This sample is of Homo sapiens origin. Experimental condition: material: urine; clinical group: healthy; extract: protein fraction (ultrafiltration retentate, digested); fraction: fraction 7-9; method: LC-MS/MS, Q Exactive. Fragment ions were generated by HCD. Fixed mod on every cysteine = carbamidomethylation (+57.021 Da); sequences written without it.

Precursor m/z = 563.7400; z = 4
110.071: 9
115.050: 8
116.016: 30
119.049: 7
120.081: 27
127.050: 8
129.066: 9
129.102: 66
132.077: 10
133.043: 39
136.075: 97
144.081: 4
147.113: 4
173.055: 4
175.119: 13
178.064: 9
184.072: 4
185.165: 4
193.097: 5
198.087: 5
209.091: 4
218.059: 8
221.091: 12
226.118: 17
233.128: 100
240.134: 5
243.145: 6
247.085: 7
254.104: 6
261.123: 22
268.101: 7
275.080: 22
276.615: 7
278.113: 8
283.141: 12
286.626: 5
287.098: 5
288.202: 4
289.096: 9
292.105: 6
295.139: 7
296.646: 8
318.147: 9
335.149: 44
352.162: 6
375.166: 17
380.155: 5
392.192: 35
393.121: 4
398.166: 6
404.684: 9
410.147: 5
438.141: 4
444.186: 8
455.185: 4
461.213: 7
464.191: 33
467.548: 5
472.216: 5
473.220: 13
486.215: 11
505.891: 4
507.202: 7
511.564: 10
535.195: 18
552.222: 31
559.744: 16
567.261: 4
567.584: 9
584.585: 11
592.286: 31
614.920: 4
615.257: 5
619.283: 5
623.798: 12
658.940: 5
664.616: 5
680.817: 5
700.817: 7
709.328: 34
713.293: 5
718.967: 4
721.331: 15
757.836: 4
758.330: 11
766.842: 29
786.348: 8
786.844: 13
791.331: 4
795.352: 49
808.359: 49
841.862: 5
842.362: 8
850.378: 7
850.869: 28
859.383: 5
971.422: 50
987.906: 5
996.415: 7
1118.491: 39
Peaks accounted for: 115.05: int GG; 120.08: imm. F; 133.04: imm. C(cam); 136.08: imm. Y; 173.06: int GN(+0.98); 175.12: y1; 193.10: int YG-CO; 218.06: int GC; 221.09: int YG; 233.13: a2; 243.15: int NK; 261.12: b2; 275.08: int GGC; 278.11: int YGG; 287.10: int N(+0.98)GN; 289.10: int CQ; 296.65: y4++; 318.15: b3; 335.15: y2; 352.16: y5-H2O++; 375.17: b4; 404.68: y6++; 438.14: int YGGC; 464.19: y3; 473.22: y11+++; 486.22: y7++; 507.20: a5; 511.56: y12+++; 535.20: b5; 559.74: y8++; 592.29: y4; 623.80: y9++; 664.62: y17+++; 680.82: y10++; 700.82: y11-NH3++; 709.33: y11++; 718.97: y18+++; 721.33: y5; 757.84: y12-H2O++; 758.33: y12-NH3++; 766.84: y12++; 786.35: y13-H2O++; 786.84: y13-NH3++; 791.33: y6-NH3; 795.35: y13++; 808.36: y6; 850.38: y14-H2O++; 850.87: y14-NH3++; 859.38: y14++; 971.42: y7; 987.91: y17-NH3++; 996.42: y17++; 1118.49: y8
Best match: PYGGCQGN(+0.98)GNKFYSEKECR
Confidence in the match: 90%
Competing matches: -
Modified residues: deamidation on N8
Explained intensity: 70%
Protein: Protein AMBP (AMBP, P02760)
Residues: 316-334
Protein's organism: Homo sapiens
Observed mass: 2250.931 Da
Order not fixed by the main ion series: none